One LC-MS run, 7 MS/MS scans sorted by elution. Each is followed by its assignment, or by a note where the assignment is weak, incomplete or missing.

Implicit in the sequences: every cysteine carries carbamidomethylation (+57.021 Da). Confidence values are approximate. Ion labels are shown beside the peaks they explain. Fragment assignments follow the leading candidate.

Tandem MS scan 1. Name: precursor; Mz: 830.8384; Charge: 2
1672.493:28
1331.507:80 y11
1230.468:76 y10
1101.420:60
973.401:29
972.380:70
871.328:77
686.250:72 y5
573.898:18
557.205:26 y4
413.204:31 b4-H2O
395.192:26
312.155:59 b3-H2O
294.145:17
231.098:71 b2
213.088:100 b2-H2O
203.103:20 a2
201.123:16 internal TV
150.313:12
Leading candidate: ETVTAETDQECM[Dioxidation]SK (uncertain, 40%); alternatively none of these (uncertain, 60%)

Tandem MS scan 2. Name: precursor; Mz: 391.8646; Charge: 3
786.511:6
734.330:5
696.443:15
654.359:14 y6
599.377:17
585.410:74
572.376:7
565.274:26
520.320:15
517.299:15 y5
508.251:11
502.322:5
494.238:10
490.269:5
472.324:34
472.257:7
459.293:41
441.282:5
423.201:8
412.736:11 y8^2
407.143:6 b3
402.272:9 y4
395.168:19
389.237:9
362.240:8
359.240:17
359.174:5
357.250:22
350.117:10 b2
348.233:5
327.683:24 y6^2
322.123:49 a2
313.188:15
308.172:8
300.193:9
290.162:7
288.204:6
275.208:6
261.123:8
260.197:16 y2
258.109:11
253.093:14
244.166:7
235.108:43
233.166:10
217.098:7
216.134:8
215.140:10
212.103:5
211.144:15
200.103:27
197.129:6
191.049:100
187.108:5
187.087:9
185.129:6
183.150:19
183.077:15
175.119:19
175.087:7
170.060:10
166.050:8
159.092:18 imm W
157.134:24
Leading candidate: M[Oxidation]W[Oxidation]GLHDAAIK (favoured, 75%); alternatively none of these (outside chance, 25%)

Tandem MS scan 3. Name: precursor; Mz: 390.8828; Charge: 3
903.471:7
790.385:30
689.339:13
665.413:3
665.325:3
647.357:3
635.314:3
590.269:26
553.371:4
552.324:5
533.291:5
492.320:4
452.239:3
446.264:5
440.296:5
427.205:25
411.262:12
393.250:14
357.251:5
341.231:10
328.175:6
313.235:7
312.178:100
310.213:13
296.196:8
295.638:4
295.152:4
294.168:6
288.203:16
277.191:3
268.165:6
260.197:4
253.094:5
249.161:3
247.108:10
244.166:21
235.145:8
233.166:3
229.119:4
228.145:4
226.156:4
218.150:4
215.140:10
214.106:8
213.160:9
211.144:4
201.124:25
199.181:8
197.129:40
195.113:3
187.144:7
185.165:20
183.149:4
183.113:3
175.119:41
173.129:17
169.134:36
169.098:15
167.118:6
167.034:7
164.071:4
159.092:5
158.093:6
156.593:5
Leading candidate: no peptide assigned

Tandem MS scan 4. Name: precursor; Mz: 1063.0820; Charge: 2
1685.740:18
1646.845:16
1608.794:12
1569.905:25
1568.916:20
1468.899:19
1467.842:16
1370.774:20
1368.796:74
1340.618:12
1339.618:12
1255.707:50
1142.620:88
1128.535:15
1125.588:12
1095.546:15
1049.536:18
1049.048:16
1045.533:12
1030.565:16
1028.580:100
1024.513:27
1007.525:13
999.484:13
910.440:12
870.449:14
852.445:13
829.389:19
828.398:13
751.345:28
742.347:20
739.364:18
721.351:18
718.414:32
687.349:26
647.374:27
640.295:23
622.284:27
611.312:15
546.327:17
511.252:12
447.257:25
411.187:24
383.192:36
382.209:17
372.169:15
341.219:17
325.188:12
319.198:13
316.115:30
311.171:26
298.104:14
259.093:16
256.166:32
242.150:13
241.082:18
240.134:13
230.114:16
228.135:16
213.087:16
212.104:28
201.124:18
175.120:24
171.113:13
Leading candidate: no reliable match

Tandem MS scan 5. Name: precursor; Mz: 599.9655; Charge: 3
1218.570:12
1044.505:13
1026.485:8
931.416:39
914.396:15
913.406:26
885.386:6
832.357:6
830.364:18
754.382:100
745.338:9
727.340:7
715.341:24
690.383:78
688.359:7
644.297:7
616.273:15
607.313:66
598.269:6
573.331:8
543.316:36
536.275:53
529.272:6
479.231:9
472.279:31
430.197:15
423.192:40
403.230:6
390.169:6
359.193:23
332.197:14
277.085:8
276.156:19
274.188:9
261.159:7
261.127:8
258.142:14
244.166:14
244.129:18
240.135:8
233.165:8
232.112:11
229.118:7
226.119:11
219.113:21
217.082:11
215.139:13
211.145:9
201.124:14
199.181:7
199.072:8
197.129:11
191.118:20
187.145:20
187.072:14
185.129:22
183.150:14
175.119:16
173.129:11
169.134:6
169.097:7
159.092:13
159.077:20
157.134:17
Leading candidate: no reliable match

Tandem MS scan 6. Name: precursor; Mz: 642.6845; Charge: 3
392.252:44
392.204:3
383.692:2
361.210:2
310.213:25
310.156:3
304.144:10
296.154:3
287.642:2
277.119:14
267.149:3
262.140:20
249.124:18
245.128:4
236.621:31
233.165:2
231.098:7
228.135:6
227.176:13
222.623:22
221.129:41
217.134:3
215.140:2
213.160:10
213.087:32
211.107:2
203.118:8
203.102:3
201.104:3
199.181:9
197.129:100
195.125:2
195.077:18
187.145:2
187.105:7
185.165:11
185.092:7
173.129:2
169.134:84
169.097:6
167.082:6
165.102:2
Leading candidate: none found

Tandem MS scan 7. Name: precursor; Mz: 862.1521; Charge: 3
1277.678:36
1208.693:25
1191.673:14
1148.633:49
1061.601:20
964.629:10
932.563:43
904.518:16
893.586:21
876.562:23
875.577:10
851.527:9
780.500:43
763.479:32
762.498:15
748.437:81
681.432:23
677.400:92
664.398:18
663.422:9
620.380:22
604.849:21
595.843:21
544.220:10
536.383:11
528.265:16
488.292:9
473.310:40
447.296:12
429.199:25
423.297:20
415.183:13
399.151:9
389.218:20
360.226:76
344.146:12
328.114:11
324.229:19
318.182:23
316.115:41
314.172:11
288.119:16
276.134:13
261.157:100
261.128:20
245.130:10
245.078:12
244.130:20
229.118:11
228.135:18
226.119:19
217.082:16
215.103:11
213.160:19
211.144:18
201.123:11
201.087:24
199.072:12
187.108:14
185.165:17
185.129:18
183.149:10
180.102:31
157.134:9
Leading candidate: no confident match

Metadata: The sample was digested using trypsin. The experiment used Q Exactive as its mass spectrometer.